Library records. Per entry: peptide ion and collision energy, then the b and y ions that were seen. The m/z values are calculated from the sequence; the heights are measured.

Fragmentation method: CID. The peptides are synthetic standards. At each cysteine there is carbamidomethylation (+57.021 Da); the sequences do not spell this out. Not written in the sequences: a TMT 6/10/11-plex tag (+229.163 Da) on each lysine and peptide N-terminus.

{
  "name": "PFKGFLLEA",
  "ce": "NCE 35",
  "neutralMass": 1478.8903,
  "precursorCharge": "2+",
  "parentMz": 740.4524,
  "mz": [445.266, 474.291, 518.323, 574.865, 631.407, 695.929, 831.549, 888.571, 1006.613, 1035.639, 1148.723, 1261.807],
  "height": [40, 20, 330, 460, 420, 1000, 20, 10, 30, 30, 30, 10],
  "ann": ["y4", "b2", "b5++", "b6++", "b7++", "b8++", "b3", "b4", "y7", "b5", "b6", "b7"]
}

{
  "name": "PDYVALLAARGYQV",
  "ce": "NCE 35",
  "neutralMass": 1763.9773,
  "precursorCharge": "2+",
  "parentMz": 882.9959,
  "mz": [442.250, 605.313, 622.331, 650.385, 678.896, 693.368, 704.382, 719.888, 760.427, 764.405, 775.419, 824.456, 877.489, 888.503, 990.573, 1001.587, 1061.610, 1072.624, 1143.661, 1160.679, 1299.762, 1323.742, 1438.769, 1519.847],
  "height": [890, 330, 50, 280, 60, 120, 310, 10, 130, 270, 460, 580, 30, 260, 190, 290, 480, 220, 90, 260, 20, 1000, 50, 20],
  "ann": ["b2", "b3", "y5", "b10++", "b11++", "y6", "b4", "y13++", "b12++", "y7", "b5", "b13++", "y8", "b6", "y9", "b7", "y10", "b8", "b9", "y11", "b10", "y12", "y13", "b12"]
}

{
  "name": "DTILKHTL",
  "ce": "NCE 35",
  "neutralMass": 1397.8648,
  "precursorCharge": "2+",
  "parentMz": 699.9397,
  "mz": [345.197, 370.208, 446.245, 515.339, 527.845, 559.329, 583.869, 634.392, 672.413, 727.466, 840.550, 953.635, 1029.671, 1054.682],
  "height": [360, 100, 190, 820, 60, 280, 1000, 870, 340, 340, 370, 150, 280, 370],
  "ann": ["b1", "y3", "b2", "b5++", "y7++", "b3", "b6++", "b7++", "b4", "y4", "y5", "y6", "b5", "y7"]
}

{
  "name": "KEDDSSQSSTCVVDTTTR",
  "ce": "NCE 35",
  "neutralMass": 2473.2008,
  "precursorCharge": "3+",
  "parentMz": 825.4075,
  "mz": [294.218, 358.739, 377.214, 416.252, 473.766, 478.262, 517.282, 560.798, 570.272, 587.428, 593.289, 624.827, 668.343, 677.817, 692.357, 711.859, 716.471, 721.333, 762.383, 791.426, 831.498, 842.398, 891.933, 941.467, 946.525, 951.456, 998.980, 1033.557, 1049.504, 1052.504, 1100.028, 1120.589, 1139.536, 1150.552, 1226.568, 1248.647, 1335.679, 1354.627, 1422.711, 1441.659, 1528.691, 1643.718],
  "height": [10, 80, 20, 440, 1000, 600, 70, 90, 20, 30, 190, 420, 320, 30, 250, 160, 30, 10, 130, 210, 70, 230, 270, 210, 100, 220, 840, 40, 40, 190, 10, 50, 200, 110, 210, 50, 20, 30, 10, 20, 180, 70],
  "ann": ["b1++", "b2++", "y3", "b3++", "b4++", "y4", "b5++", "b6++", "y10++", "b1", "y5", "b7++", "b8++", "y12++", "y6", "b9++", "b2", "y13++", "b10++", "y7", "b3", "b11++", "b12++", "b13++", "b4", "y8", "b14++", "b5", "b15++", "y9", "b16++", "b6", "y10", "b17++", "y11", "b7", "b8", "y12", "b9", "y13", "y14", "y15"]
}

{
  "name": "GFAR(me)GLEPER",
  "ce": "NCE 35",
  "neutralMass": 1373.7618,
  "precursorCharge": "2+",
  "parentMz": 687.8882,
  "mz": [287.192, 366.721, 401.214, 423.263, 434.260, 487.785, 505.297, 530.257, 536.311, 544.796, 600.832, 643.341, 675.414, 700.362, 732.435, 845.519, 870.479, 974.562, 1071.615, 1200.657],
  "height": [30, 20, 660, 20, 40, 200, 40, 350, 30, 20, 290, 40, 60, 160, 20, 60, 10, 1000, 20, 460],
  "ann": ["b1", "b5++", "y3", "b6++", "b2", "b7++", "b3", "y4", "b8++", "y9++", "b9++", "y5", "b4", "y6", "b5", "b6", "y7", "b7", "b8", "b9"]
}

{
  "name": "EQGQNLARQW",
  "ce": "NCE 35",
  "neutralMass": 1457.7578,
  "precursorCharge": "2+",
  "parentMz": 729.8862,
  "mz": [333.156, 337.193, 359.213, 394.214, 458.243, 487.271, 489.257, 544.293, 550.783, 560.294, 563.812, 672.351, 673.378, 786.394, 787.421, 899.478, 915.480, 970.516, 972.501, 1100.560, 1126.617, 1254.675],
  "height": [43, 11, 340, 43, 32, 202, 96, 117, 138, 106, 1000, 202, 245, 234, 298, 213, 43, 181, 213, 117, 32, 11],
  "ann": ["y2", "y5++", "b1", "y6++", "y7++", "b2", "y3", "b3", "y9++", "y4", "b8++", "b4", "y5", "b5", "y6", "b6", "y7", "b7", "y8", "y9", "b8", "b9"]
}

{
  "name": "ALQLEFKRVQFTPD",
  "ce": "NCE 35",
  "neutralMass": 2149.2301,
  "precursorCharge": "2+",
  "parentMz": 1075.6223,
  "mz": [301.207, 414.291, 431.725, 542.350, 644.905, 655.434, 683.888, 722.956, 748.409, 772.490, 784.477, 804.951, 836.519, 862.442, 868.980, 910.053, 925.522, 931.545, 960.577, 1009.104, 1219.700, 1288.803, 1366.768, 1444.904, 1495.811, 1543.972, 1608.895, 1672.031, 1736.953, 1819.099, 1850.037],
  "height": [10, 40, 10, 140, 20, 90, 40, 150, 20, 140, 220, 20, 380, 100, 30, 310, 100, 70, 1000, 220, 60, 80, 150, 20, 70, 40, 60, 20, 20, 20, 40],
  "ann": ["b1", "b2", "y7++", "b3", "b7++", "b4", "y9++", "b8++", "y10++", "b9++", "b5", "y11++", "b10++", "y7", "y12++", "b11++", "y13++", "b6", "b12++", "b13++", "y8", "b7", "y9", "b8", "y10", "b9", "y11", "b10", "y12", "b11", "y13"]
}

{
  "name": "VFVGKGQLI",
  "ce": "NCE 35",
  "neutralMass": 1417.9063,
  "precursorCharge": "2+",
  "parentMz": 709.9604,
  "mz": [329.239, 476.307, 495.331, 523.842, 545.845, 575.375, 587.871, 632.397, 644.413, 787.524, 844.545, 943.614, 989.655, 1046.676, 1090.682],
  "height": [270, 260, 140, 90, 10, 250, 650, 70, 1000, 60, 400, 210, 20, 20, 460],
  "ann": ["b1", "b2", "b5++", "b6++", "y8++", "b3", "b7++", "b4", "b8++", "y5", "y6", "y7", "b5", "b6", "y8"]
}

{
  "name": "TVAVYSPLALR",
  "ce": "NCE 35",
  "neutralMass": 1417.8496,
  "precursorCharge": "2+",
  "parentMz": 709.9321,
  "mz": [288.203, 331.218, 359.240, 430.286, 472.324, 501.323, 569.377, 600.392, 656.409, 763.455, 819.472, 850.487, 918.541, 947.540, 989.578, 1060.624, 1088.646, 1131.661, 1244.745],
  "height": [40, 320, 50, 350, 20, 560, 550, 680, 200, 350, 540, 1000, 320, 10, 750, 160, 480, 160, 140],
  "ann": ["y2", "b1", "y3", "b2", "y4", "b3", "y5", "b4", "y6", "b5", "y7", "b6", "y8", "b7", "y9", "b8", "y10", "b9", "b10"]
}

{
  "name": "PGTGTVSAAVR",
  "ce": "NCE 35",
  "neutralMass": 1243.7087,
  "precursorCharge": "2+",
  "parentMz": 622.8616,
  "mz": [175.119, 274.187, 327.223, 345.224, 384.244, 416.262, 459.754, 485.292, 503.294, 542.314, 602.362, 643.361, 703.410, 742.430, 760.431, 829.462, 861.479, 900.499, 918.500, 971.536, 1070.604],
  "height": [50, 40, 10, 60, 200, 70, 10, 250, 130, 130, 160, 310, 140, 330, 500, 260, 220, 410, 330, 1000, 740],
  "ann": ["y1", "y2", "b1", "y3", "b2", "y4", "y10++", "b3", "y5", "b4", "y6", "b5", "y7", "b6", "y8", "b7", "y9", "b8", "y10", "b9", "b10"]
}

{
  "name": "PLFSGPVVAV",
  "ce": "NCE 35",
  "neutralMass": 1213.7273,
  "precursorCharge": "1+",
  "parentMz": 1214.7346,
  "mz": [440.307, 587.375, 674.407, 731.429, 828.482, 927.550, 1026.619, 1097.656],
  "height": [90, 200, 220, 200, 30, 400, 1000, 620],
  "ann": ["b2", "b3", "b4", "b5", "b6", "b7", "b8", "b9"]
}

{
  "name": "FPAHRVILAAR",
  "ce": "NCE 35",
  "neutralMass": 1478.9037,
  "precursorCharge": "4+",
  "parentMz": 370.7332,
  "mz": [159.100, 175.119, 215.642, 246.156, 272.184, 280.168, 312.535, 313.190, 317.193, 336.214, 341.697, 350.885, 377.239, 388.580, 399.769, 412.259, 419.748, 430.277, 435.938, 468.299, 469.282, 474.291, 503.817, 525.824, 543.361, 545.328, 552.343, 582.366, 617.885, 642.430],
  "height": [20, 80, 30, 130, 10, 100, 250, 340, 580, 20, 490, 480, 340, 160, 220, 60, 100, 280, 20, 1000, 500, 10, 120, 740, 20, 120, 30, 150, 20, 10],
  "ann": ["y3++", "y1", "y4++", "y2", "y5++", "b5+++", "y8+++", "b6+++", "y3", "y9+++", "b4++", "b7+++", "b1", "b8+++", "y7++", "b9+++", "b5++", "y4", "b10+++", "y8++", "b6++", "b2", "y9++", "b7++", "y5", "b3", "y10++", "b8++", "b9++", "y6"]
}

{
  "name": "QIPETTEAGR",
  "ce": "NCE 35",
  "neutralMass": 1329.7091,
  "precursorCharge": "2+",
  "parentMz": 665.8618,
  "mz": [303.178, 358.229, 432.220, 471.313, 533.268, 634.315, 697.408, 763.358, 798.456, 860.411, 899.504, 973.495, 1028.546, 1099.583, 1156.605],
  "height": [180, 730, 70, 560, 30, 260, 180, 30, 60, 1000, 40, 270, 200, 50, 60],
  "ann": ["y3", "b1", "y4", "b2", "y5", "y6", "b4", "y7", "b5", "y8", "b6", "y9", "b7", "b8", "b9"]
}